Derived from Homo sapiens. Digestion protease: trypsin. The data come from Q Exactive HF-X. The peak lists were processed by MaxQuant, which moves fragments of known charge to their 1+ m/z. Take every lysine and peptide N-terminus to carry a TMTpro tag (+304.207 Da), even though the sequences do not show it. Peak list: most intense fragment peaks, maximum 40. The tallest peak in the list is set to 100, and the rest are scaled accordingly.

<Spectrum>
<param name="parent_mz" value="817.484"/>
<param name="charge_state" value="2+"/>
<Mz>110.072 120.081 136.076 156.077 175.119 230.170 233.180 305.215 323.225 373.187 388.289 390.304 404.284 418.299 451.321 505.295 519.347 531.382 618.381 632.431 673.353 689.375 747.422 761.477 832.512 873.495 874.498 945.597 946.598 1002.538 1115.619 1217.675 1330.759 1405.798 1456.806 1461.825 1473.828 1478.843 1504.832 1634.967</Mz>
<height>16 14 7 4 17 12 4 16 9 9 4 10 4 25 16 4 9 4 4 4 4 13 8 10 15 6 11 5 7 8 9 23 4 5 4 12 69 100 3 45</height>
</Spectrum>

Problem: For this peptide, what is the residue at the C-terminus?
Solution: R = arginine.

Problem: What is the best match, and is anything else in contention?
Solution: LTIEALPFQAAR
Match probability: 99%

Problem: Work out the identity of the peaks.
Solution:
175.12,y1
689.38,y6
873.50,y8
1002.54,y9
1115.62,y10
418.30,b1
519.35,b2
632.43,b3
761.48,b4
832.51,b5
945.60,b6
390.30,a1
373.19,internal-PFQ
120.08,F immonium
305.22,intact tag

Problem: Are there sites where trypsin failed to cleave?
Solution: The peptide contains none.

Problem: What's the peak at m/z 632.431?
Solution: m/z 632.431 is identified as b3, representing the first 3 residues (LTI), charge 1+.

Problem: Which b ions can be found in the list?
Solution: b1, b2, b3, b4, b5 and b6.

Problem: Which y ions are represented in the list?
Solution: y1, y6, y8, y9 and y10.